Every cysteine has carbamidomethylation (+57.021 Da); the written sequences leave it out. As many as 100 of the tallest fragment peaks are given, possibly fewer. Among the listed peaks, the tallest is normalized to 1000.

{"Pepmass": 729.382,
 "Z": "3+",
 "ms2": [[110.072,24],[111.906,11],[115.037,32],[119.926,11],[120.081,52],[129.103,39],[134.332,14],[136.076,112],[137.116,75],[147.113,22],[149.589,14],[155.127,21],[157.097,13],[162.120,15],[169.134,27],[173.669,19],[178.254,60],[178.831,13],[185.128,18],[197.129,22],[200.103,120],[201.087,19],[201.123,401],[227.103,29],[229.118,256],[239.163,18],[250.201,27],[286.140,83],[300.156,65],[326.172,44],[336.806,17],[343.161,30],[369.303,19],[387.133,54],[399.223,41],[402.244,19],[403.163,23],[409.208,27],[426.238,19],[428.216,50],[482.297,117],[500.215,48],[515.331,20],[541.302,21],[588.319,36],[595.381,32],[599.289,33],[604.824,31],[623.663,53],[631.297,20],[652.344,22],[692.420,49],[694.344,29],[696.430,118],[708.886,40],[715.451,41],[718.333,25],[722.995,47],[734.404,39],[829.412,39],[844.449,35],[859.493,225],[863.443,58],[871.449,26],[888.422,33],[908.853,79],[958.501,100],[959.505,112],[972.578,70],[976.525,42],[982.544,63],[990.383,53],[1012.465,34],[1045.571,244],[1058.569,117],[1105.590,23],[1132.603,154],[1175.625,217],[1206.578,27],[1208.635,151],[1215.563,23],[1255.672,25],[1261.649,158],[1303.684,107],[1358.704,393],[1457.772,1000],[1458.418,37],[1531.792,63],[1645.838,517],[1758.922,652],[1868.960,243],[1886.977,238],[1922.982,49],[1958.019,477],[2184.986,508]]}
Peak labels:
y1-H2O: 137.12
y1: 155.13
int(LA): 185.13
int(AQ): 200.10
int(EA): 201.09
a2: 201.12
b2: 229.12
b3: 300.16
int(IND): 343.16
b4: 428.22
b5: 541.30
y10++: 588.32
y11++: 652.34
y12++: 708.89
y6: 734.40
y7: 863.44
y15-NH3++: 871.45
y8-NH3: 959.51
y8: 976.53
y10: 1175.63
y11: 1303.68
y13: 1531.79
y14: 1645.84
y15: 1758.92
y16-H2O: 1868.96
y16: 1886.98
y17: 1958.02
Proposed sequence: DLAQINDLQAQLEEANK[+8.0142]EK[+8.0142] [very strong, 99%]
Modified residues: a heavy SILAC label on K17 and a heavy SILAC label on K19 | Calculated monoisotopic mass: 2185.1197 Da | Matched intensity: 43% | From protein: Unconventional myosin-XVIIIa (MYO18A, Q92614) | Residues: 1772-1790 | Organism: Homo sapiens | Order taken from the database: D1-L2, A10-Q11, E14-E18

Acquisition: Species of origin: Homo sapiens. Jurkat-PD-1-OST cells mixed with SILAC heavy (Lys8/Arg10) Raji cells plus SEE, lysed in n-dodecyl-β-maltoside, Strep-Tactin affinity purification, trypsin digestion; Orbitrap Fusion Lumos HCD data-dependent acquisition. The sample: strain: Jurkat T cells with heavy-labelled Raji B cells; material: PD-1-OST affinity-purified complexes from cell lysate; extract: Strep-Tactin affinity purification. The sample was digested using trypsin. Instrument used: Orbitrap Fusion Lumos. Fragments with a clear isotope pattern were recalculated as singly charged ions.